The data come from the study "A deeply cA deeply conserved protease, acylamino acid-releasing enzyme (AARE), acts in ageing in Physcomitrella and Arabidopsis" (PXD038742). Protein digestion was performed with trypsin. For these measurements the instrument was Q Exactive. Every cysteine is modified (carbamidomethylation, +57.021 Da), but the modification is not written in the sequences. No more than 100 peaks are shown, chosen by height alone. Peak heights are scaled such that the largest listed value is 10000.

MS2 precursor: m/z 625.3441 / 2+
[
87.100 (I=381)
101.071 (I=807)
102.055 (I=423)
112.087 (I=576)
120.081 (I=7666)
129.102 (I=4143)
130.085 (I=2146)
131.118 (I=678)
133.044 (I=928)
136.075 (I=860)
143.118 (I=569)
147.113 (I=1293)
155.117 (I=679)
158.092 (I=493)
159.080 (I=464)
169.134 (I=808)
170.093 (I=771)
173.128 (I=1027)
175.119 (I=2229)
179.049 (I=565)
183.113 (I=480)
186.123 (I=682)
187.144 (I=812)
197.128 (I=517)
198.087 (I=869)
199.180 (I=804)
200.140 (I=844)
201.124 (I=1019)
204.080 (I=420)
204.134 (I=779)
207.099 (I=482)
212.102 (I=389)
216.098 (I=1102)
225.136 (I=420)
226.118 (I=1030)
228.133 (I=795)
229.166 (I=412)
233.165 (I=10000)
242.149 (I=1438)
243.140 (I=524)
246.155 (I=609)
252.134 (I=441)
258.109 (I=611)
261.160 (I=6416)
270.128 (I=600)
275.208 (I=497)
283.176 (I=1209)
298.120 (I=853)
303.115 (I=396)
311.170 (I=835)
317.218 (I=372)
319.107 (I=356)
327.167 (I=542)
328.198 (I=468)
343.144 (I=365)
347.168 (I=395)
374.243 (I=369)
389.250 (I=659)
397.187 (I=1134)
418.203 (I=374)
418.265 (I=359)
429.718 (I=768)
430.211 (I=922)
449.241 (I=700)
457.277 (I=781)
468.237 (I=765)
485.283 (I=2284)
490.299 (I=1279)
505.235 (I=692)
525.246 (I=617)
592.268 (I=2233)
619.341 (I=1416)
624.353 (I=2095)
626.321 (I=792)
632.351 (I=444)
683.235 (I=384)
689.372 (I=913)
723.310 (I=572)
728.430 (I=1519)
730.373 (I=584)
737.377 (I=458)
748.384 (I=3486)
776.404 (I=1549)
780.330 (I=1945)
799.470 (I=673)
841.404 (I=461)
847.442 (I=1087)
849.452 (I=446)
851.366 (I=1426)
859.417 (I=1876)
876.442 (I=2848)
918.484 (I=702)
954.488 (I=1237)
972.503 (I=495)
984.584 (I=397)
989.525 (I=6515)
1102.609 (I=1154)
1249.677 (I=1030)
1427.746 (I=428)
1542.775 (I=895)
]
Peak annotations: 147.113: y1 +K; 275.208: y2 +K; 389.250: y3 +N; 490.299: y4 +T; 619.341: y5 +E; 748.384: y6 +E; 876.442: y7 +Q; 989.525: y8 +L; 1102.609: y9 +L; 261.160: b2 +FL; 374.243: b3 +L; 129.102: y1-H2O; 130.085: y1-NH3; 730.373: y6-H2O; 859.417: y7-NH3; 429.718: y7-H2O++; 430.211: y7-NH3++; 972.503: y8-NH3; 233.165: a2; 1249.677: precursor; 198.087: internal TN-H2O; 216.098: internal TN; 242.149: internal LQ; 258.109: internal QE; 101.071: imm. Q; 102.055: imm. E; 120.081: imm. F
Suggested sequence: FLLQEETNKK (high)
Modified residues: none
Calculated monoisotopic mass: 1248.6714 Da
Cleavages seen: 9 of 9